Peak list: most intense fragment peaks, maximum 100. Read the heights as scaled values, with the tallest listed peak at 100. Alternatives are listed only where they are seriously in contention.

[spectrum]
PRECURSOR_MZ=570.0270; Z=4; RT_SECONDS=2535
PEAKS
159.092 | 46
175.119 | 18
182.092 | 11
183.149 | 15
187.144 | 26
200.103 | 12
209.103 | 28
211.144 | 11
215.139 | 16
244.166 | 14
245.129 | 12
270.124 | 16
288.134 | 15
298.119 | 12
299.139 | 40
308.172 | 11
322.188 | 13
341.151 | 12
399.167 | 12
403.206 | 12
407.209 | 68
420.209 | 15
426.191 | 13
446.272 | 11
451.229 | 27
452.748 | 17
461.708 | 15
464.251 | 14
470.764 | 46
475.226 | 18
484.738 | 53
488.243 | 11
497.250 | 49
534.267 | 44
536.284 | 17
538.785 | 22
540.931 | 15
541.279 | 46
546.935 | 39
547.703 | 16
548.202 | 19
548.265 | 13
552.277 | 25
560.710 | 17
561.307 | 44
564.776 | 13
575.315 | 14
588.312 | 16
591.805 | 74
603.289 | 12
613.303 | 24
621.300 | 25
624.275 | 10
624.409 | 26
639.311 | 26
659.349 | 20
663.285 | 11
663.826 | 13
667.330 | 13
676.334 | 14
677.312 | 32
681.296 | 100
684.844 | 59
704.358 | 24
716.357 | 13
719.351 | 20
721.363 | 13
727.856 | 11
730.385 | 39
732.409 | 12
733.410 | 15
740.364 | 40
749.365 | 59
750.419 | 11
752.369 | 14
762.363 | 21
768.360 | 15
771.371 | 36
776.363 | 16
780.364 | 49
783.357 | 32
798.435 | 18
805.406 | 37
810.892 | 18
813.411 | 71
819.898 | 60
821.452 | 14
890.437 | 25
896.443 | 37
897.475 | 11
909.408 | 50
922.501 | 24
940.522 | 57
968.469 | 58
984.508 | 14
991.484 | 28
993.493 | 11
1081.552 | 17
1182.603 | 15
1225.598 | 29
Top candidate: VAHSNDGVEWTIYKEQGTDK 99%
Elemental formula: C99H149N27O35 | Calculated monoisotopic mass: 2276.0709 Da | Bond coverage: 12 of 19 | Precursor neutral mass: 2276.079 Da | Order not fixed by the main ion series: V1-H3, S4-D6, G17-K20
Peak identities: 159.09 (W immonium), 308.17 (b3), 341.15 (b7++), 403.21 (y7++), 420.21 (y4), 484.74 (y8++), 534.27 (b14+++), 541.28 (y9++), 548.27 (y5), 591.81 (y10++), 624.28 (b6), 663.29 (b7-H2O), 676.33 (y11-NH3++), 677.31 (y6), 681.30 (b7), 684.84 (y11++), 740.36 (y12-H2O++), 749.37 (y12++), 752.37 (a8), 780.36 (b8), 805.41 (y7), 909.41 (b9), 968.47 (y8), 1081.55 (y9), 1182.60 (y10)
Another precursor seems to contribute: QAPIAALGQDR, charge 2, m/z 570.31; its peaks: 175.12 (y1), 200.10 (b2), 475.23 (y4), 588.31 (y5), 659.35 (y6), 730.39 (y7), 940.52 (y9)

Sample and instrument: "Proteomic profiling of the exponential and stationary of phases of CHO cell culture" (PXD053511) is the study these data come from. The sample was sourced from Cricetulus griseus. Conditions of this sample: strain: CHO-K1GS (non-antibody producing); material: cell pellet; medium: CD FortiCHO with 4 mM L-glutamine; treatment: cycloheximide before harvest; dose: 100 µg/ml for 5 min; time: 96 h (exponential phase). Protein digestion was performed with trypsin. Spectra from Orbitrap Eclipse, fragmentation method HCD.